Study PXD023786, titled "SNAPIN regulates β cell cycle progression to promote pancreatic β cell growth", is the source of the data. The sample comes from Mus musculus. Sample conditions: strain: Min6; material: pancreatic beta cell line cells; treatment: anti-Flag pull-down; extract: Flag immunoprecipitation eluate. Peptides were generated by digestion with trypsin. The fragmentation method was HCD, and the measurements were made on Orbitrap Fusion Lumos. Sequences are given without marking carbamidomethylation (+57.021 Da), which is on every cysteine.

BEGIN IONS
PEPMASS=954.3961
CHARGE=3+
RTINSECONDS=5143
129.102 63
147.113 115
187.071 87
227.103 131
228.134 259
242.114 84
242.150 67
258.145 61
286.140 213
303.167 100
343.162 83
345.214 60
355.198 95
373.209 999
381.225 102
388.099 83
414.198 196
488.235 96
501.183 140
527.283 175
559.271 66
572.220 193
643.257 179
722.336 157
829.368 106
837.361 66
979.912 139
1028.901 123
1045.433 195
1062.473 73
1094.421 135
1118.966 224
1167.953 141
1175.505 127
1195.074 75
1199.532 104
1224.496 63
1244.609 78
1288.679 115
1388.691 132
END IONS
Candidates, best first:
#1 ADVQLFMADDAYSHHS(+79.97)GVDYADPEK | strong
PTMs: phosphorylation on S16 | Chemical formula: C121H174N31O46PS | Explained intensity: 80% | Bond coverage: 12 of 24 | Residues whose order the peaks leave open: A1-D2, A8-V18, P23-E24
Peak labels: 129.102 y1-H2O, 147.113 y1, 187.071 b2, 227.103 internal PE, 228.134 internal VQ, 242.150 internal QL, 258.145 a3, 286.140 b3, 343.162 internal DVQ, 355.198 y3-H2O, 373.209 y3, 414.198 b4, 488.235 y4, 527.283 b5, 559.271 y5, 572.220 y10-NH3++, 722.336 y6, 829.368 y15-H3PO4++, 837.361 y7, 979.912 y18-H3PO4++, 1028.901 y18++, 1045.433 y19-H3PO4++, 1062.473 y10-H3PO4, 1094.421 y19++, 1118.966 y20-H3PO4++, 1167.953 y20++, 1175.505 y21-H3PO4++, 1199.532 y11-H3PO4, 1224.496 y21++